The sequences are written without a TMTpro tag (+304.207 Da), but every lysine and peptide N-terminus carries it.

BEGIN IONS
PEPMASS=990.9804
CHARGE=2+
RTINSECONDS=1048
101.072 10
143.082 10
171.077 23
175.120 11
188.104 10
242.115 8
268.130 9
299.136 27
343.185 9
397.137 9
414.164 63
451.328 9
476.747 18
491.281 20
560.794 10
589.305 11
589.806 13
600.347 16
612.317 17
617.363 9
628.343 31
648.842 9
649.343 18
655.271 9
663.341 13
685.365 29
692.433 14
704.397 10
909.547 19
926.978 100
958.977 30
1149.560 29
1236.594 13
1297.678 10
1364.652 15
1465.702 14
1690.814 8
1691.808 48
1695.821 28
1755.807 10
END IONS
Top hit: M(ox)TQSPSSM(ox)YASLGER
Confidence in the match: 60%
Could also be: none of these, probability 40%
Fragment annotation:
prec-CH4SO++	958.977
y(11)-CH4SO	1149.560
y(13)-CH4SO	1364.652
y(12)-CH4SO	1236.594
b(3)-H2O	663.341
y(1)	175.120
imm Q	101.072

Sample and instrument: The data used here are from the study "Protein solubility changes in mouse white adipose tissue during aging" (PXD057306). Biological source: Mus musculus. Proteins were digested with trypsin. Precursors were fragmented using HCD; instrument: Q Exactive HF.